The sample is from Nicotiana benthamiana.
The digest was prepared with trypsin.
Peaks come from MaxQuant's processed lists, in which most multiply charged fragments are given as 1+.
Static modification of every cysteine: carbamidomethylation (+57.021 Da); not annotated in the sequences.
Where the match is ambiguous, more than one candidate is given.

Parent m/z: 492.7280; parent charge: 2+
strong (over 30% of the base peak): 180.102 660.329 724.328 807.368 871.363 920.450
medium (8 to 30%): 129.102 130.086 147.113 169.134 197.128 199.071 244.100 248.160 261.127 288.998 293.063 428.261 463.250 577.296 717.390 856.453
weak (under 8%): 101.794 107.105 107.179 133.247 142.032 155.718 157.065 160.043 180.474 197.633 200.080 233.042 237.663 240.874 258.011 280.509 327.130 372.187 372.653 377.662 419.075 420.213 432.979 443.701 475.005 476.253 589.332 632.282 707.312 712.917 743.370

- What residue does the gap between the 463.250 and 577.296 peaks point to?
  Observed 114.046, residue mass 114.043, matched to asparagine (N).

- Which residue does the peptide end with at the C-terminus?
  Lysine, symbol K.

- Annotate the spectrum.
  147.113: y1
248.160: y2
463.250: y4
577.296: y5
724.328: y6
871.363: y7
261.127: b2
129.102: y1-H2O
130.086: y1-NH3
660.329: y6-CH4SO
807.368: y7-CH4SO
197.128: b2-CH4SO

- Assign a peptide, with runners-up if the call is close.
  {"LM[+15.9949]M[+15.9949]NSQTK": "99%"}

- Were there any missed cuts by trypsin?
  No, none.

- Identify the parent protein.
  Heterogeneous nuclear ribonucleoprotein R-like isoform X1 (LOC104231744, A0A1U7X9H0, Nicotiana sylvestris), residues 239 to 246; it is shared, with other genes numbering 1.